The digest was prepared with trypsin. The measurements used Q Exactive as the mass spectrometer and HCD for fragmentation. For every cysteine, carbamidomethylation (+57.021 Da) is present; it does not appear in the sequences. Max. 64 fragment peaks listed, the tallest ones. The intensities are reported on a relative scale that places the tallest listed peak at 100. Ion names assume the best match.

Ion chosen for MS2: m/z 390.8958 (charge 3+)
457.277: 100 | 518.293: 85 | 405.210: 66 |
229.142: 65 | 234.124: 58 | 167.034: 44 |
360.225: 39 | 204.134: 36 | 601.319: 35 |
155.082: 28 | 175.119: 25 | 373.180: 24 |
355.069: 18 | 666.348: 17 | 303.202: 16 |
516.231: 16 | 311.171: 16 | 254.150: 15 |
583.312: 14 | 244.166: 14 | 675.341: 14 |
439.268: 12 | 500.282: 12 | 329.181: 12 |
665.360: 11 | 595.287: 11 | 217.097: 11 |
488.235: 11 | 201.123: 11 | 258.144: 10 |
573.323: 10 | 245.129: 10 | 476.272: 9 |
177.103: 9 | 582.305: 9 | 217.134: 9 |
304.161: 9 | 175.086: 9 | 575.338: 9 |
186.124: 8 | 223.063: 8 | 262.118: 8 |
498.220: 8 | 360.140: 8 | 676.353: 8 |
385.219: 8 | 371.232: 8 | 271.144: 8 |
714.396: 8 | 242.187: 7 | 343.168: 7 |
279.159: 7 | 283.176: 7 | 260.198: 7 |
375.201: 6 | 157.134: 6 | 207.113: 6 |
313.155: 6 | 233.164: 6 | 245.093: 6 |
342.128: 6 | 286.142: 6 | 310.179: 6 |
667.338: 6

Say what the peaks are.
204.134: y2 +GK, 303.202: y3 +V, 360.225: y4 +G, 457.277: y5 +P, 229.142: y5^2+, 242.187: b2 +IK, 371.232: b3 +E, 601.319: b5 +TE, 714.396: b6 +L, 186.124: y2-H2O, 583.312: b5-H2O, 573.323: a5, 385.219: parent-NH3^3+, 254.150: int(PGV), 311.171: int(PGVG), 342.128: int(ETE-H2O), 360.140: int(ETE), 488.235: int(KETE)

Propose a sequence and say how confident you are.
IKETELPGVGK
How sure: 0.99
Other contenders: none found

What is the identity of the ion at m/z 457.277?
The peak at m/z 457.277 belongs to y5, i.e. the last 5 residues (PGVGK), charge 1+.

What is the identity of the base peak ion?
m/z 457.277 is labelled y5, which refers to the last 5 residues (PGVGK), charge 1+.

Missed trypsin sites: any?
The enzyme failed to cut after K2, giving a count of 1.

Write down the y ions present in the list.
y2, y3, y4 and y5.